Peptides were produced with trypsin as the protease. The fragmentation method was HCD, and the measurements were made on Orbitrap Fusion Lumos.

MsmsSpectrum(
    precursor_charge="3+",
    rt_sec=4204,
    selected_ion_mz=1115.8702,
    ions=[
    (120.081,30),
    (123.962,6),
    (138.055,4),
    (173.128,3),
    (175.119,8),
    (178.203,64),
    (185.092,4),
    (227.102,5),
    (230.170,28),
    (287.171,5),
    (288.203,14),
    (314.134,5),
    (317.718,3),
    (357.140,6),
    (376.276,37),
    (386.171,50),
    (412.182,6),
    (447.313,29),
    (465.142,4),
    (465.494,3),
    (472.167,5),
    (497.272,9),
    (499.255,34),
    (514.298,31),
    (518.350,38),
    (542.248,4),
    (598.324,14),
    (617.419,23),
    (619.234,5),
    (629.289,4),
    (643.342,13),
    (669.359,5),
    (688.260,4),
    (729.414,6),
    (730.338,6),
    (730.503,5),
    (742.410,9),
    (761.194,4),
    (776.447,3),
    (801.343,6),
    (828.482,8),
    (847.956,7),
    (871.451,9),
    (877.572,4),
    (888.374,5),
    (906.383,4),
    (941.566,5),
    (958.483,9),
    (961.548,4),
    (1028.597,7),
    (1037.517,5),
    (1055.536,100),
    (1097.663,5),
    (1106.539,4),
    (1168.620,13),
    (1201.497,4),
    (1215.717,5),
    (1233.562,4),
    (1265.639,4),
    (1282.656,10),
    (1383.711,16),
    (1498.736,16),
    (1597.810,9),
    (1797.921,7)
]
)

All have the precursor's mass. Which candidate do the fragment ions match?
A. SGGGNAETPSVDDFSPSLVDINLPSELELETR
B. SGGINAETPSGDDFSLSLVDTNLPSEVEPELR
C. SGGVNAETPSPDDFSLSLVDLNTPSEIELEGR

Pick B, SGGINAETPSGDDFSLSLVDTNLPSEVEPELR. Number of matched b and y ions: 1 for A, 17 for B and 1 for C.

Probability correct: 99%
Assignments: y9 = 1055.536, y4 = 514.298, imm(F) = 120.081, y12 = 1383.711, y13 = 1498.736, y2 = 288.203, y5 = 643.342, y10 = 1168.620, y11 = 1282.656, y8 = 958.483, y14 = 1597.810, y4-NH3 = 497.272, y7 = 871.451, y6 = 742.410, y1 = 175.119, y16 = 1797.921, b8 = 730.338, int(PSGD) = 357.140, b5-NH3 = 412.182, int(PSE) = 314.134, y9-H2O = 1037.517, int(EP) = 227.102, int(PSGDDF) = 619.234, int(PSGDD) = 472.167, y11-NH3 = 1265.639, int(PSEVE) = 542.248, b7 = 629.289, int(PS) = 185.092, b13 = 1201.497